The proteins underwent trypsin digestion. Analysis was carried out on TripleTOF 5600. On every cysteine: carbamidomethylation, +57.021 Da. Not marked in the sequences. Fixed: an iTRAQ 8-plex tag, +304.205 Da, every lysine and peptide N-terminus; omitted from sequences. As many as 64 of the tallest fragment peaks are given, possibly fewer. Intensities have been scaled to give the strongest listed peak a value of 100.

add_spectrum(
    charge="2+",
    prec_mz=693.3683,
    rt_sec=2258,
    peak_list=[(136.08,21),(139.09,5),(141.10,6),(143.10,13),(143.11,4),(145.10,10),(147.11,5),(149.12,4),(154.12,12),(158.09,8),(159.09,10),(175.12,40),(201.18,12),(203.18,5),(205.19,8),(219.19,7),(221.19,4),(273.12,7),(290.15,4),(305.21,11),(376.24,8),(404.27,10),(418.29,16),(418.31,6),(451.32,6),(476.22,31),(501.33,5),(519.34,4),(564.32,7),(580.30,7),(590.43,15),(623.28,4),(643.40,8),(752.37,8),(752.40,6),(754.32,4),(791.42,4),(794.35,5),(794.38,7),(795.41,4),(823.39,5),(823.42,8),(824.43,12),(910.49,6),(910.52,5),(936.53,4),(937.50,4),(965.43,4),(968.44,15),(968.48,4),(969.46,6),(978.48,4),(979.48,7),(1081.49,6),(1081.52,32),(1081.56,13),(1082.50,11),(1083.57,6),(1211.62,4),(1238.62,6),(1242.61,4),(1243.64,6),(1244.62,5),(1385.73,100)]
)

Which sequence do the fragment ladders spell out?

Neutral precursor mass: 1384.722 Da, from m/z 693.3683 at charge 2+.

Stepping through the y ions from the C-terminus, beginning from water plus a proton (19.018):
y1 175.12: +156.10 = R
y2 290.15: +115.03 = D
y3 476.22: +186.07 = W
y5 754.32: +278.10 = maybe D + Y, or F + M; order not shown
y7 968.44: +214.12 = maybe L/I + T; order not shown
Beyond the last y ion, up to the whole peptide (MH+): 417.29 = L/I with the terminal +304.21

Start at 1.007 (a proton) and follow the b series from the N-terminus:
b2 519.34: +518.33 = maybe L/I + T, after taking off the terminal +304.21; order not shown
b? 910.52: +391.18 = an unread stretch
b? 1211.62: +301.10 = maybe D + W; order not shown
The last b ion falls 156.10 short of MH+ minus water, which corresponds to R

b 519.34 plus y 968.44 differs from the neutral mass plus two protons by 101.04 = T
b 519.34 plus y 754.32 differs from the neutral mass plus two protons by 113.08 = L/I

What the steps support is LTL[278.10 Da]WDR; they leave the rest open. Mass does not tell L from I, so L stands for either.

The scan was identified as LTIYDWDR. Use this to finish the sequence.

278.10 = YD (calculated 278.090)
Calculated mass 1384.729 Da; observed 1384.722 Da.

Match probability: 0.99
Peak labels: 175.12: y1 | 290.15: y2 | 476.22: y3 | 754.32: y5 | 968.44: y7 | 519.34: b2 | 910.52: b5 | 1211.62: b7 | 158.09: y1-NH3 | 273.12: y2-NH3 | 501.33: b2-H2O | 1385.73: p | 136.08: Y immonium | 159.09: W immonium | 305.21: intact tag